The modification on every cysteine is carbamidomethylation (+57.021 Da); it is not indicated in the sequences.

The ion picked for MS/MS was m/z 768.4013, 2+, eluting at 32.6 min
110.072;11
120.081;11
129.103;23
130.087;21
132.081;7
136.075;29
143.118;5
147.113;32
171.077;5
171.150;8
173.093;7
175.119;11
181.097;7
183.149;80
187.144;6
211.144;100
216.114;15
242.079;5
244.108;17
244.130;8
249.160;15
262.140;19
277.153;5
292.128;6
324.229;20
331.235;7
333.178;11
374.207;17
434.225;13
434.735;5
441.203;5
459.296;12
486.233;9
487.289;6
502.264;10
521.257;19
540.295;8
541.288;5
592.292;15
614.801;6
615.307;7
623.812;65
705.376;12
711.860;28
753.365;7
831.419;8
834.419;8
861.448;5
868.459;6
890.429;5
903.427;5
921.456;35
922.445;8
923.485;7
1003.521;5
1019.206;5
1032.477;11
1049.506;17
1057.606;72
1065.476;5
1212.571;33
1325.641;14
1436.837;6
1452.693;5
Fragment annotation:
b2: 211.144
a2: 183.149
y9: 921.456
y11: 1212.571
y1: 147.113
imm. Y: 136.075
y13 2+: 711.860
y1-H2O: 129.103
y1-NH3: 130.087
b3: 324.229
y2: 262.140
y5: 521.257
y10: 1049.506
int PLY: 374.207
y6: 592.292
int LY-CO: 249.160
y12: 1325.641
y4: 434.225
y7: 705.376
a4: 459.296
y10-NH3: 1032.477
y3: 333.178
int PLYQ: 502.264
b7: 831.419
y2-H2O: 244.130
y8: 834.419
int TA: 173.093
int YQ: 292.128
b4: 487.289
int LY: 277.153
y9-H2O: 903.427
First choice: LPLYQSELASTADK (99%)
Theoretical neutral mass: 1534.7879 Da | Precursor mass error: +0.1 ppm | Backbone bonds with an ion: 13 of 13 | Protein: Secreted phosphoprotein 24 (spp2, Q710A1) | Position in protein: 20-33 | Organism: Salmo salar | Precursor neutral mass: 1534.788 Da | Peptide ends: one end was not made by the enzyme | Order not fixed by the main ion series: none

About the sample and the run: The biological source of the sample is Salmo salar. Experimental condition: material: blood serum. Enzyme used for proteolysis: trypsin. MS instrument: Q Exactive | fragmentation: HCD.